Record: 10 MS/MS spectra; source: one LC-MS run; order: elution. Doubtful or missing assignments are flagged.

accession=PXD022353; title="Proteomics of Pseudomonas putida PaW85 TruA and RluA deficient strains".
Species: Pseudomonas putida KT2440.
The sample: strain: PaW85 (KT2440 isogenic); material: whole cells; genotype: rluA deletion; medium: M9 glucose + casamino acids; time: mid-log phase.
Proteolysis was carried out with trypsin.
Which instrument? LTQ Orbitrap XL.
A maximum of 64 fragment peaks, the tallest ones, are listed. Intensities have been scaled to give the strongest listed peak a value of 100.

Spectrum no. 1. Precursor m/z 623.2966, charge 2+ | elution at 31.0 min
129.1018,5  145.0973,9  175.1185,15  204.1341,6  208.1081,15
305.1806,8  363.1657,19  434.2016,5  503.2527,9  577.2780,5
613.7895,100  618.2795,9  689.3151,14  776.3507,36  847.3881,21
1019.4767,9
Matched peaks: 175.1185 [y1], 503.2527 [y4], 618.2795 [y5], 689.3151 [y6], 776.3507 [y7], 847.3881 [y8], 1019.4767 [y10], 208.1081 [b2-H2O], 613.7895 [precursor-H2O++]
Putative peptide: QPATASADAQER picked at isotope +1 99%

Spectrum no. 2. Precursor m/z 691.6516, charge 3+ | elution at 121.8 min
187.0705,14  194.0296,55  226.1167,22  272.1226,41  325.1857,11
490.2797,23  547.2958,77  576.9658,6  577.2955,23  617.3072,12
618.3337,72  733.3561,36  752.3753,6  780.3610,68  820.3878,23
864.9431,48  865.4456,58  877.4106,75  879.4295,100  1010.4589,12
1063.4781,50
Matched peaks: 490.2797 [y4], 547.2958 [y5], 618.3337 [y6], 733.3561 [y7], 820.3878 [y8], 877.4106 [y9], 1063.4781 [y11], 780.3610 [b8], 879.4295 [b9], 1010.4589 [b10], 187.0705 [int. GE], 226.1167 [int. AGP]
Putative peptide: ANTHLDGAVMGEGSDAGPFAR 85% / something else 15%

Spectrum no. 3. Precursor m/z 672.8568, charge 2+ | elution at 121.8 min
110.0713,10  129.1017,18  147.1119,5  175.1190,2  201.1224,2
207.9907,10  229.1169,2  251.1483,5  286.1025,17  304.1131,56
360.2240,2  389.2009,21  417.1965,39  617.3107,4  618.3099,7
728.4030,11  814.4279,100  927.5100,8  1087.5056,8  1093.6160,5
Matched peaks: 147.1119 [y1], 360.2240 [y4], 618.3099 [y6], 814.4279 [y8], 927.5100 [y9], 304.1131 [b3], 417.1965 [b4], 129.1017 [y1-H2O], 286.1025 [b3-H2O], 389.2009 [a4], 201.1224 [int. DL-CO], 229.1169 [int. DL]
Putative peptide: STDLIPVEEGVGK picked at isotope +1 99%

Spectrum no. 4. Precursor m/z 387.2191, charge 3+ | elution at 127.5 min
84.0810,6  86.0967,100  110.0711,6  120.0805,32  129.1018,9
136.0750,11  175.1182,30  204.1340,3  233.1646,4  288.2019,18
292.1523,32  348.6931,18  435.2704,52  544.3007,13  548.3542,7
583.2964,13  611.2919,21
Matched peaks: 175.1182 [y1], 288.2019 [y2], 435.2704 [y3], 548.3542 [y4], 544.3007 [y8++], 611.2919 [b5], 583.2964 [a5], 86.0967 [immonium L/I], 120.0805 [immonium F], 136.0750 [immonium Y]
Putative peptide: AYRGYIFLR picked at isotope +1 99%

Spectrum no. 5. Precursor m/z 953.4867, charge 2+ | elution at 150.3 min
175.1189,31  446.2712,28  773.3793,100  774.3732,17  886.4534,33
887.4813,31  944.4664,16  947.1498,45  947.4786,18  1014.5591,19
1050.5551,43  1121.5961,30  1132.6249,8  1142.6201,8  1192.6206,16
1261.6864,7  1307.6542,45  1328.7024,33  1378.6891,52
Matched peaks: 175.1189 [y1], 446.2712 [y4], 773.3793 [y7], 886.4534 [y8], 1014.5591 [y9], 1142.6201 [y10], 1328.7024 [y11], 1132.6249 [b9]
Putative peptide: YLTQAWQKLPDDASLR picked at isotope +1 55% / YLTQ(+0.98)AWQKLPDDASLR 35%
Either deamidation, or the instrument picked a heavier isotope.

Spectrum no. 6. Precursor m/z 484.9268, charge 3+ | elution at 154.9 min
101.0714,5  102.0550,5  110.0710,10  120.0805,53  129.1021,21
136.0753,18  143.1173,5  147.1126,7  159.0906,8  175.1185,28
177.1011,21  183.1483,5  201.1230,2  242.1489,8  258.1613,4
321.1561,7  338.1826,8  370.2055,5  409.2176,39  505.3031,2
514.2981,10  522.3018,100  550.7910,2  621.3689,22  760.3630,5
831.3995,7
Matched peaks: 175.1185 [y1], 338.1826 [y2], 409.2176 [y3], 522.3018 [y4], 621.3689 [y5], 242.1489 [b2], 370.2055 [b3], 760.3630 [b6], 831.3995 [b7], 321.1561 [y2-NH3], 101.0714 [immonium Q], 102.0550 [immonium E], 120.0805 [immonium F], 136.0753 [immonium Y]
Putative peptide: LQQFENAVLAYR picked at isotope +1 99%

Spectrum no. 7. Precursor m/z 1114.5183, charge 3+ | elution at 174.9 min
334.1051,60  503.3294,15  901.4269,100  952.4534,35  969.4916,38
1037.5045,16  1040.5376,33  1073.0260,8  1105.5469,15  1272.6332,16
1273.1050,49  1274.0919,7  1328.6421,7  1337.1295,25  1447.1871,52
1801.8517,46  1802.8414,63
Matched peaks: 503.3294 [y4], 969.4916 [y8], 1040.5376 [y9], 1802.8414 [y15], 952.4534 [y16++], 1037.5045 [y18++], 1073.0260 [y19++], 1273.1050 [y23++], 1337.1295 [y24++], 1447.1871 [y26++], 334.1051 [b3], 1328.6421 [y24-NH3++]
Putative peptide: MSDLGYQSNAQAGLTPC(+57.02)YNDLASYTDSLRK picked at isotope +2 90%

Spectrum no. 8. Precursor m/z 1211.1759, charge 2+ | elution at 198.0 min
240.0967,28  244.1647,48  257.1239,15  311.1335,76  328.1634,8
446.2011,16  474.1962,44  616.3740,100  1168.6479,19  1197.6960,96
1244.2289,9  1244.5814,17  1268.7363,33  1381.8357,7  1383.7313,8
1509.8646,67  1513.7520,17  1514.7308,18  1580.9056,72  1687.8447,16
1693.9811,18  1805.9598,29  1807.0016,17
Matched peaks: 616.3740 [y5], 1197.6960 [y11], 1268.7363 [y12], 1381.8357 [y13], 1509.8646 [y15], 1580.9056 [y16], 1693.9811 [y17], 1805.9598 [b20]
Putative peptide: GVSAGDQLIAGALAPIKAGN(+0.98)SLQLR 90%

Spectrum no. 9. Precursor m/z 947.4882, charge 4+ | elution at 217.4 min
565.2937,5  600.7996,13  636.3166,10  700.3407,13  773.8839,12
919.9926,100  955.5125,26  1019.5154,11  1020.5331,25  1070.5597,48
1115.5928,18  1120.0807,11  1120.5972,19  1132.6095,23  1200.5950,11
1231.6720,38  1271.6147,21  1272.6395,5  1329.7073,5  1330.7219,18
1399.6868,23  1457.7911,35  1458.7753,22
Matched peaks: 1115.5928 [y9], 1329.7073 [y11], 1457.7911 [y13], 919.9926 [y17++], 955.5125 [y18++], 1070.5597 [y20++], 1120.0807 [y21++], 1200.5950 [b11], 600.7996 [b11++], 1271.6147 [b12], 636.3166 [b12++], 1399.6868 [b13], 700.3407 [b13++], 773.8839 [b14++], 1330.7219 [y11 13C]
Putative peptide: VVFEHITTSDAAQFVTEAPANVGATITAQHLLYNR picked at isotope +2 90%

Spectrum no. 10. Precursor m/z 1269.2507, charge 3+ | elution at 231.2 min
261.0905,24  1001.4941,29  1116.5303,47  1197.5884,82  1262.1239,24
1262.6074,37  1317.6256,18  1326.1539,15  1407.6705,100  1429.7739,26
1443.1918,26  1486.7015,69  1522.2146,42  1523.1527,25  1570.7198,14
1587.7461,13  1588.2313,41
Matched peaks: 1001.4941 [y8], 1116.5303 [y9], 1407.6705 [y11], 1570.7198 [y12], 1197.5884 [y19++], 1262.1239 [y20++], 1326.1539 [y21++], 1443.1918 [y23++], 1486.7015 [y24++], 1522.2146 [y25++], 1587.7461 [y26++], 261.0905 [b2], 1317.6256 [y21-NH3++]
Putative peptide: EMIEEMASAYQEPEQVIAWYYKN(+0.98)DQQLNEVR 75% / EMIEEMASAYQEPEQVIAWYYKNDQQLN(+0.98)EVR 10% / something else 15%
Localization is not certain.